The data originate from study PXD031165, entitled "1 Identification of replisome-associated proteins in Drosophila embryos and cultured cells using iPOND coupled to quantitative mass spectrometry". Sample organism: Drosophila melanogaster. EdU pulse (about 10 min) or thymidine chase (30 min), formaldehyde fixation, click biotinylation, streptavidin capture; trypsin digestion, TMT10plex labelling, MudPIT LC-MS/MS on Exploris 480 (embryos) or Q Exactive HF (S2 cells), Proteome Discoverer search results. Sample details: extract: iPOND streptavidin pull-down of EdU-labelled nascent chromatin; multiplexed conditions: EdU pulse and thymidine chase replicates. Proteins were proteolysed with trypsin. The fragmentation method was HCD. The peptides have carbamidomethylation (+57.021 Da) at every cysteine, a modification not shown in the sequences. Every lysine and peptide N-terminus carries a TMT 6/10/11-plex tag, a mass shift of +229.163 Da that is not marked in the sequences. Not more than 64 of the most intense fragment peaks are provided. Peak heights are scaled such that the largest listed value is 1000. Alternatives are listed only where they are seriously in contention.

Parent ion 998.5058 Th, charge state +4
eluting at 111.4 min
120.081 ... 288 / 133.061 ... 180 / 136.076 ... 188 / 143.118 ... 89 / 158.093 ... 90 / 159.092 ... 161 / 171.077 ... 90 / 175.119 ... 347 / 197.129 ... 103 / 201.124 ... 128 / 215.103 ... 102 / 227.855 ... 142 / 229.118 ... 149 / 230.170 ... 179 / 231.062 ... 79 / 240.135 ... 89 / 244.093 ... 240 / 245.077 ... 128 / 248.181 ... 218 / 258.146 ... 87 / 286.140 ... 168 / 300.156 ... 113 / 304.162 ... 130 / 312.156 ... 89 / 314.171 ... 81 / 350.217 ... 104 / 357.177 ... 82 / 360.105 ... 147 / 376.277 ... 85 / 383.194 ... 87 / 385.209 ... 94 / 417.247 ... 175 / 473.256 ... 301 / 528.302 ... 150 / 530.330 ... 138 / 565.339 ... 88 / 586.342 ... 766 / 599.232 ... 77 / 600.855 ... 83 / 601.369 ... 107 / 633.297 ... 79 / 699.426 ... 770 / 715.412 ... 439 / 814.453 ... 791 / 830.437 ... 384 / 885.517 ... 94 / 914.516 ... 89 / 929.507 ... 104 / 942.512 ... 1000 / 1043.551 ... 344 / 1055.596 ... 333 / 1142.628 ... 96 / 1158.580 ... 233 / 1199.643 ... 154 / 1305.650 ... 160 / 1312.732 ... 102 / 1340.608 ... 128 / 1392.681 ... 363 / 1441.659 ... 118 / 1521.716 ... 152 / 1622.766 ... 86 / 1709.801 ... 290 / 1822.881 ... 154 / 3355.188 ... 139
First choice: NELIDQLSGLDDELADVVISTESFDNVDNALIER, probability 0.99
Modified residues: only the fixed ones | Elemental formula: C168[13C]4H277N42[15N]O65 | Monoisotopic mass: 3989.9796 Da | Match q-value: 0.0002 | Observed mass: 3989.994 Da | Stretches of unproven order: N1-E2, D11-V18
What each peak is:
120.081 ... 288 = imm. F / 133.061 ... 180 = ? / 136.076 ... 188 = ? / 143.118 ... 89 = ? / 158.093 ... 90 = y1-NH3+ / 159.092 ... 161 = ? / 171.077 ... 90 = ? / 175.119 ... 347 = y1+ / 197.129 ... 103 = ? / 201.124 ... 128 = int. LS / 215.103 ... 102 = int. DV / 227.855 ... 142 = ? / 229.118 ... 149 = int. ID / 230.170 ... 179 = intact tag / 231.062 ... 79 = int. DD / 240.135 ... 89 = int. LSG-H2O / 244.093 ... 240 = int. DQ / 245.077 ... 128 = int. DE / 248.181 ... 218 = ? / 258.146 ... 87 = int. LSG / 286.140 ... 168 = int. GLD / 300.156 ... 113 = int. LAD / 304.162 ... 130 = y2+ / 312.156 ... 89 = ? / 314.171 ... 81 = int. ELA / 350.217 ... 104 = ? / 357.177 ... 82 = int. IDQ / 360.105 ... 147 = int. DDE / 376.277 ... 85 = ? / 383.194 ... 87 = ? / 385.209 ... 94 = int. ADVV / 417.247 ... 175 = y3+ / 473.256 ... 301 = b2+ / 528.302 ... 150 = ? / 530.330 ... 138 = y4+ / 565.339 ... 88 = ? / 586.342 ... 766 = b3+ / 599.232 ... 77 = ? / 600.855 ... 83 = ? / 601.369 ... 107 = y5+ / 633.297 ... 79 = ? / 699.426 ... 770 = b4+ / 715.412 ... 439 = y6+ / 814.453 ... 791 = b5+ / 830.437 ... 384 = y7+ / 885.517 ... 94 = ? / 914.516 ... 89 = a6+ / 929.507 ... 104 = y8+ / 942.512 ... 1000 = b6+ / 1043.551 ... 344 = y9+ / 1055.596 ... 333 = b7+ / 1142.628 ... 96 = b8+ / 1158.580 ... 233 = y10+ / 1199.643 ... 154 = b9+ / 1305.650 ... 160 = y11+ / 1312.732 ... 102 = b10+ / 1340.608 ... 128 = ? / 1392.681 ... 363 = y12+ / 1441.659 ... 118 = ? / 1521.716 ... 152 = y13+ / 1622.766 ... 86 = y14+ / 1709.801 ... 290 = y15+ / 1822.881 ... 154 = y16+ / 3355.188 ... 139 = ?